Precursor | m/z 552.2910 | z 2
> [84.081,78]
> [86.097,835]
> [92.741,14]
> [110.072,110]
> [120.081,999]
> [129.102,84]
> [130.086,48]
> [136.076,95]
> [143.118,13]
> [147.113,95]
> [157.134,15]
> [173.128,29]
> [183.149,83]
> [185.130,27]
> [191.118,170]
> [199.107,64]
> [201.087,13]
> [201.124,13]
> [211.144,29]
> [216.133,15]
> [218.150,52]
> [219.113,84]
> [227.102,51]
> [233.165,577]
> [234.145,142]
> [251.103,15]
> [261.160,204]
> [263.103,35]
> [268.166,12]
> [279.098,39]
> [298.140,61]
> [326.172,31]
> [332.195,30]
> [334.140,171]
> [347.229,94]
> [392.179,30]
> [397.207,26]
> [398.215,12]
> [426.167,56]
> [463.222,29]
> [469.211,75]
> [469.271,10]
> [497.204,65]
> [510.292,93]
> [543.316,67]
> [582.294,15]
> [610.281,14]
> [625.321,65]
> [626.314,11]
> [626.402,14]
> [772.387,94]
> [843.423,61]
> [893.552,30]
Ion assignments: 147.113 = y1 +K, 234.145 = y2 +S, 347.229 = y3 +L, 510.292 = y4 +Y, 625.321 = y5 +D, 772.387 = y6 +F, 843.423 = y7 +A, 261.160 = b2 +LF, 332.195 = b3 +A, 129.102 = y1-H2O, 130.086 = y1-NH3, 216.133 = y2-H2O, 233.165 = a2, 173.128 = int LS-CO, 191.118 = int FA-CO, 201.124 = int LS, 219.113 = int FA, 251.103 = int DY-CO, 263.103 = int FD, 279.098 = int DY, 334.140 = int AFD, 392.179 = int DYL, 426.167 = int FDY, 497.204 = int AFDY, 84.081 = immonium K-NH3, 86.097 = immonium L/I, 120.081 = immonium F, 136.076 = immonium Y
Possible sequences: {"LFAFDYLSK": "confident"}
Molecular formula: C55H78N10O14
Monoisotopic mass: 1102.5699 Da
Intensity explained: 83%
Measured neutral mass: 1102.567 Da

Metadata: The sample was obtained from Salmonella enterica subsp. enterica serovar Cerro. Sample conditions: strain: Cerro 87; material: cell lysate pull-down; medium: LB; treatment: PT-modified DNA probe B12 pull-down. Proteolysis was carried out with trypsin. The peptides were measured on Q Exactive.